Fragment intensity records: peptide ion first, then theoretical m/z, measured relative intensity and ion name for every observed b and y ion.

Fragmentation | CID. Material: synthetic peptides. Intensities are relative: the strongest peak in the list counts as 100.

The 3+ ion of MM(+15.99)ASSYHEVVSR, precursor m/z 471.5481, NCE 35
```
262.151 | 4% = y2,
279.083 | 7% = b2,
350.120 | 3% = b3,
361.219 | 3% = y3,
363.698 | 5% = y6++,
412.657 | 7% = b7++,
445.230 | 3% = y7++,
460.288 | 25% = y4,
477.178 | 1% = b8++,
488.746 | 2% = y8++,
526.712 | 2% = b9++,
532.262 | 14% = y9++,
567.781 | 100% = y10++,
576.247 | 1% = b10++,
589.330 | 9% = y5,
641.298 | 40% = y11++
```

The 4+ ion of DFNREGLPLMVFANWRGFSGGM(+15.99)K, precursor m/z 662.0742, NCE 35
```
408.191 | 1% = y4,
416.701 | 3% = b7++,
465.227 | 5% = b8++,
521.769 | 5% = b9++,
533.247 | 1% = b4,
578.272 | 2% = y10++,
587.290 | 5% = b10++,
605.301 | 100% = y16+++,
613.790 | 4% = y11++,
636.824 | 4% = b11++,
642.995 | 4% = y17+++,
649.661 | 3% = b16+++,
687.325 | 11% = y12++,
699.313 | 1% = y7,
710.358 | 2% = b12++,
719.311 | 4% = b6,
736.859 | 11% = y13++,
745.877 | 2% = b13++,
757.050 | 3% = y20+++,
795.065 | 3% = y21+++,
802.379 | 24% = y14++,
832.395 | 27% = b7,
833.728 | 12% = b22+++,
858.921 | 5% = y15++,
907.447 | 21% = y16++,
1042.532 | 2% = b9
```

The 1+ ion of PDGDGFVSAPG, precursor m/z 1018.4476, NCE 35
```
331.161 | 2% = y4,
385.135 | 25% = b4,
430.230 | 2% = y5,
442.157 | 3% = b5,
589.225 | 6% = b6,
634.320 | 5% = y7,
688.294 | 10% = b7,
775.326 | 3% = b8,
846.363 | 100% = b9,
943.416 | 8% = b10
```

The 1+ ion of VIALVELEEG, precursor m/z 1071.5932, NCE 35
```
496.349 | 4% = b5,
576.251 | 1% = y5,
625.392 | 14% = b6,
675.320 | 1% = y6,
738.476 | 21% = b7,
788.404 | 2% = y7,
859.441 | 3% = y8,
867.519 | 48% = b8,
996.561 | 100% = b9
```

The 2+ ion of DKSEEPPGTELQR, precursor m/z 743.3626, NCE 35
```
244.129 | 2% = b2,
331.161 | 1% = b3,
416.262 | 2% = y3,
449.243 | 4% = y8++,
460.204 | 2% = b4,
535.735 | 1% = b10++,
545.304 | 2% = y4,
589.246 | 19% = b5,
686.299 | 15% = b6,
703.373 | 5% = y6,
800.426 | 9% = y7,
897.479 | 100% = y8,
1026.521 | 10% = y9,
1070.464 | 1% = b10,
1155.564 | 5% = y10,
1242.596 | 13% = y11,
1311.606 | 1% = b12
```

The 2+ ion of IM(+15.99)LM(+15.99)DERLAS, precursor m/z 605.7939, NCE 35
```
261.127 | 13% = b2,
374.211 | 6% = b3,
446.272 | 7% = y4,
461.212 | 15% = b7++,
475.734 | 3% = y8++,
517.754 | 42% = b8++,
521.246 | 17% = b4,
549.252 | 10% = y9++,
553.273 | 100% = b9++,
575.315 | 13% = y5,
636.273 | 9% = b5,
690.342 | 11% = y6,
765.316 | 3% = b6,
837.377 | 13% = y7,
921.417 | 8% = b7,
950.461 | 53% = y8,
1034.501 | 6% = b8,
1097.497 | 2% = y9
```

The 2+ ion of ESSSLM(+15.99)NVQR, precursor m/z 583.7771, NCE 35
```
175.119 | 18% = y1,
217.082 | 2% = b2,
303.178 | 85% = y2,
304.114 | 8% = b3,
388.708 | 6% = y6++,
391.146 | 2% = b4,
402.246 | 25% = y3,
475.740 | 38% = y8++,
504.230 | 5% = b5,
516.289 | 91% = y4,
519.256 | 4% = y9++,
651.265 | 6% = b6,
663.324 | 100% = y5,
765.308 | 3% = b7,
776.408 | 24% = y6,
863.440 | 15% = y7,
864.377 | 11% = b8,
950.472 | 11% = y8,
992.435 | 8% = b9
```

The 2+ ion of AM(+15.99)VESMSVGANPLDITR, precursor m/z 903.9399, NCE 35
```
276.167 | 2% = y2,
389.251 | 6% = y3,
447.191 | 3% = b4,
504.278 | 8% = y4,
534.223 | 1% = b5,
617.362 | 1% = y5,
665.263 | 6% = b6,
714.414 | 43% = y6,
752.295 | 5% = b7,
794.904 | 6% = y15++,
828.457 | 38% = y7,
851.364 | 17% = b8,
899.495 | 2% = y8,
956.516 | 100% = y9,
979.422 | 10% = b10,
1055.584 | 17% = y10,
1093.465 | 16% = b11,
1142.616 | 28% = y11,
1273.657 | 6% = y12,
1303.602 | 4% = b13,
1360.689 | 10% = y13,
1418.629 | 4% = b14,
1489.732 | 3% = y14,
1531.713 | 6% = b15,
1588.800 | 3% = y15,
1632.761 | 4% = b16
```